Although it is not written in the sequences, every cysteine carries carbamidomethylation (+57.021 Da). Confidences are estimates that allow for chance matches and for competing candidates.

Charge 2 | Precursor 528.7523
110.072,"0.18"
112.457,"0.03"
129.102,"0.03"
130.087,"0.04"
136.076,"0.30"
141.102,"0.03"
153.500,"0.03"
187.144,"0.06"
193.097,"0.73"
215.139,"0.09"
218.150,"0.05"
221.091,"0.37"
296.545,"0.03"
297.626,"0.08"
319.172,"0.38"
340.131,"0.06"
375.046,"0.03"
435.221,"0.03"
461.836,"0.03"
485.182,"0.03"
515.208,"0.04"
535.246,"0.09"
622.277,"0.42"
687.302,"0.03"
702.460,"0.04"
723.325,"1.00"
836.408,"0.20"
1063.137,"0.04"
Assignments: 319.17 (y3) | 535.25 (y5) | 622.28 (y6) | 723.33 (y7) | 836.41 (y8) | 221.09 (b2) | 435.22 (b4) | 193.10 (a2) | 187.14 (internal-IT-28) | 215.14 (internal-IT) | 136.08 (immonium Y)
Match: GYITSTDGSR
Estimated probability: 99%
Modifications: none
Formula: C43H69N13O18
Calculated mass: 1055.4884 Da
Precursor mass error: +1.6 ppm
Explained intensity: 82%
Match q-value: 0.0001
Measured neutral mass: 1055.490 Da

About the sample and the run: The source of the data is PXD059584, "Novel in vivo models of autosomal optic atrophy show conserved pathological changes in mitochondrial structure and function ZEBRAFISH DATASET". The analysed material came from Danio rerio. The sample: material: larval heads. Digest: trypsin. Acquired on Q Exactive. Multiply charged fragments may be listed at their singly charged m/z, since the data were charge-deconvoluted.